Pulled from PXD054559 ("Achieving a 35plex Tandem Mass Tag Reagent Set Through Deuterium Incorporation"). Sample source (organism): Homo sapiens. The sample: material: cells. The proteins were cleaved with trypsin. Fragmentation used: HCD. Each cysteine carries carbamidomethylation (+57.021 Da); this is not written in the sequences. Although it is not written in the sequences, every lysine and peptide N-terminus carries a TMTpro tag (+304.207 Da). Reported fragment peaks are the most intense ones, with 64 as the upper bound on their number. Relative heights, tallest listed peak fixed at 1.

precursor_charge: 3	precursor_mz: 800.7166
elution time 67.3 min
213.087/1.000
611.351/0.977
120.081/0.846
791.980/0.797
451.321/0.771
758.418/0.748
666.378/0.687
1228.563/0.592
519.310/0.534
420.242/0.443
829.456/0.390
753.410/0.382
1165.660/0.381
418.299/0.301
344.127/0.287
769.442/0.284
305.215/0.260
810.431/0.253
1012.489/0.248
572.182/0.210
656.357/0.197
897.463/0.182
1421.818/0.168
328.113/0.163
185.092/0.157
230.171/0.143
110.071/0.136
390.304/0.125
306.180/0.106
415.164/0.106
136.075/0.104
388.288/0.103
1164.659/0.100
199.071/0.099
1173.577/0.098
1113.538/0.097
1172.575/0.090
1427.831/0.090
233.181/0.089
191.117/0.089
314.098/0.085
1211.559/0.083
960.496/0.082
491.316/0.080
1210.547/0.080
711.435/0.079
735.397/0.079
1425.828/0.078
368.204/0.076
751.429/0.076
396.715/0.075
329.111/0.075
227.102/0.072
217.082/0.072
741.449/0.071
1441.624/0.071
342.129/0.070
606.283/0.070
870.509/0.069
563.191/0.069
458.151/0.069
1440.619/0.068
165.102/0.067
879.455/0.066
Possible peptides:
1. DVFSGSDTDPDMAFCK (confident)
Modified residues: only the fixed ones
Chemical formula: C91[13C]14H160N20[15N]4O35S2
Precursor mass error: +0.4 ppm
Backbone bonds with an ion: 14 of 15
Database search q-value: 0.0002
From protein: Multifunctional procollagen lysine hydroxylase and glycosyltransferase LH3 (PLOD3, O60568)
Species: Homo sapiens
Precursor neutral mass: 2399.128 Da
Order taken from the database: P10-D11
Peak labels: {"y_1": 451.321, "y_2": 611.351, "y_2^2": 306.180, "y_3": 758.418, "y_4": 829.456, "y_5": 960.496, "y_7": 1172.575, "b_1": 420.242, "b_2": 519.310, "b_3": 666.378, "b_4": 753.410, "b_5": 810.431, "b_6": 897.463, "b_7": 1012.489, "b_8": 1113.538, "b_9": 1228.563, "b_4-H2O": 735.397, "b_6-H2O": 879.455, "b_9-H2O": 1210.547, "a_2": 491.316, "DP-CO internal": 185.092, "DT-H2O internal": 199.071, "DP internal": 213.087, "DT internal": 217.082, "DPD internal": 328.113, "PDM internal": 344.127, "PDMA internal": 415.164, "F immonium": 120.081, "intact tag": 305.215, "y_7+i": 1173.577, "b_9-H2O+i": 1211.559}